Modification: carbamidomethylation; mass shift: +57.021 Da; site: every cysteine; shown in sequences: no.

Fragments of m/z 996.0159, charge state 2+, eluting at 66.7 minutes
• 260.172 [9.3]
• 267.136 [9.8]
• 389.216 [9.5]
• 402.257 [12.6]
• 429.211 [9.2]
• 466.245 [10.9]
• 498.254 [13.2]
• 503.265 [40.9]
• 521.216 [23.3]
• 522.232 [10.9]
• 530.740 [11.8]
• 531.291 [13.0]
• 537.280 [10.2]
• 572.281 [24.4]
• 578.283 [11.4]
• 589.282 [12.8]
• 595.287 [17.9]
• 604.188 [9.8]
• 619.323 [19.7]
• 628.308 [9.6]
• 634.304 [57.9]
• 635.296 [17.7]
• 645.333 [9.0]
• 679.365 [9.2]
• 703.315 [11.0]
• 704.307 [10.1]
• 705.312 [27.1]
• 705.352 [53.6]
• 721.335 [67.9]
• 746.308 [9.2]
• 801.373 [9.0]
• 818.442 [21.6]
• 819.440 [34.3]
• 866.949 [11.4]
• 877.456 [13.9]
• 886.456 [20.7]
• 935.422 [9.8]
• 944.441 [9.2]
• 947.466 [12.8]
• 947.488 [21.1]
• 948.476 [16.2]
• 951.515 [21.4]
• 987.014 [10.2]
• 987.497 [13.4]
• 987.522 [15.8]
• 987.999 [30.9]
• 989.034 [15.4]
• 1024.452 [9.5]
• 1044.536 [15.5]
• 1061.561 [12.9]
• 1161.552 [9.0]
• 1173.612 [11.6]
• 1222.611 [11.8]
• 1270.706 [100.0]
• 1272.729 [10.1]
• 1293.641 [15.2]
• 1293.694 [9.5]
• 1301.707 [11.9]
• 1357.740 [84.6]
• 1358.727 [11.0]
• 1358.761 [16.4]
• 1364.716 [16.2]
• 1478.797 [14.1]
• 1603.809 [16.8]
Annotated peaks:
m/z 531.291: y4
m/z 705.352: y6 +SS
m/z 818.442: y7 +L
m/z 947.488: y8 +E
m/z 1270.706: y11 +PLL
m/z 1357.740: y12 +S
m/z 679.365: y12++
m/z 389.216: b3 +IFQ
m/z 503.265: b4 +N
m/z 634.304: b5 +M
m/z 721.335: b6 +S
m/z 1173.612: b10
m/z 703.315: b6-H2O
m/z 704.307: b6-NH3
m/z 801.373: b7-NH3
m/z 987.014: parent-H2O++
m/z 987.497: parent-NH3++
m/z 521.216: int FQNM
m/z 987.522: parent-H2O++ iso1
m/z 987.999: parent-NH3++ iso1
Peptide matches:
#1 IFQNMSPLLELSSENLR | 0.99
Chemical formula: C87H143N23O28S
Theoretical neutral mass: 1990.0194 Da
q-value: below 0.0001
Species: Homo sapiens
Neutral mass: 1990.017 Da

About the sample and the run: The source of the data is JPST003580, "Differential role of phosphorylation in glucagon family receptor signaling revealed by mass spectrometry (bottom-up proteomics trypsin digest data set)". Species: Homo sapiens. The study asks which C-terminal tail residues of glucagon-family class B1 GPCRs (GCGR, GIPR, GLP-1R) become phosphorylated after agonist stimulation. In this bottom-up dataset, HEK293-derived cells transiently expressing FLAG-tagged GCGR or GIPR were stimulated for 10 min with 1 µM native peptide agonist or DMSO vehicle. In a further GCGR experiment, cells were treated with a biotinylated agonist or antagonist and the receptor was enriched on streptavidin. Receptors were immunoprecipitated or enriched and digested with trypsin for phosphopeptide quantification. The sample: strain: FreeStyle 293-F; material: cells; treatment: vehicle (DMSO); time: 10 min. Digestion enzyme: trypsin.